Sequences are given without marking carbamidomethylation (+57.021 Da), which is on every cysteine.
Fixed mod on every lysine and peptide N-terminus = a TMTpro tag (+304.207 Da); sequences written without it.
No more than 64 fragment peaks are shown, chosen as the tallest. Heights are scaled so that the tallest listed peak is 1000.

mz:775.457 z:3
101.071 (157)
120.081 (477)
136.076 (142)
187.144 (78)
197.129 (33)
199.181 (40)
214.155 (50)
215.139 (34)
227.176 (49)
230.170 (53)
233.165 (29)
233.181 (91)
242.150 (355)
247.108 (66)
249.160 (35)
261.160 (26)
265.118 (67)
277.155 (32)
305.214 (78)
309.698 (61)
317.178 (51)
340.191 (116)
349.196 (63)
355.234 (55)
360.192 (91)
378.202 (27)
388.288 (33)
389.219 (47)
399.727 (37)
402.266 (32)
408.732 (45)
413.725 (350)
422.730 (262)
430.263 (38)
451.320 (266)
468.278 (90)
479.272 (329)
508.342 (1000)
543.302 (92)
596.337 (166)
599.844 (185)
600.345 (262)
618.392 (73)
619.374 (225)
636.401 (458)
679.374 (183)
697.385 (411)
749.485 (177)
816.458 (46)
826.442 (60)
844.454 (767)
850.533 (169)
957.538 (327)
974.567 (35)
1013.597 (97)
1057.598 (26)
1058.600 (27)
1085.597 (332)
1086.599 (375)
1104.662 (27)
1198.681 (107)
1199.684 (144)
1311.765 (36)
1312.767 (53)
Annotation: 451.32: y1 +K, 508.34: y2 +G, 636.40: y3 +Q, 749.49: y4 +L, 850.53: y5 +T, 1013.60: y6 +Y, 468.28: b1 +Y, 596.34: b2 +Q, 697.39: b3 +T, 844.45: b4 +F, 957.54: b5 +L, 1085.60: b6 +Q, 1198.68: b7 +L, 1311.77: b8 +L, 618.39: y3-H2O, 619.37: y3-NH3, 679.37: b3-H2O, 826.44: b4-H2O, 816.46: a4, 1057.60: a6, 187.14: int. TL-CO, 197.13: int. TL-H2O, 199.18: int. LL-CO, 214.16: int. LQ-CO, 215.14: int. TL, 227.18: int. LL, 233.17: int. FL-CO, 242.15: int. LQ, 247.11: int. YT-H2O, 249.16: int. LY-CO, 261.16: int. FL, 265.12: int. YT, 277.16: int. LY, 355.23: int. LQL, 360.19: int. LYT-H2O, 378.20: int. LYT, 389.22: int. FLQ, 101.07: imm(Q), 120.08: imm(F), 136.08: imm(Y), 305.21: tag ion, 1058.60: a6 M+1, 1086.60: b6 M+1, 1199.68: b7 M+1, 1312.77: b8 M+1
Proposed peptides:
1. YQTFLQLLYTLQGK [0.99]
Theoretical neutral mass: 2323.3437 Da
Protein match: Outer kinetochore KNL1 complex subunit ZWINT (ZWINT, O95229)
Residues: 209-222
Protein's organism: Homo sapiens
Precursor neutral mass: 2323.349 Da

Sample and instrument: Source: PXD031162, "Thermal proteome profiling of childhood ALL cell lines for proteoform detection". Biological source: Homo sapiens. Conditions of this sample: material: cells; health: childhood B cell precursor acute lymphoblastic leukemia; extract: soluble protein after heat treatment; fraction: 56. The protease used was trypsin. Setup: Q Exactive HF, HCD.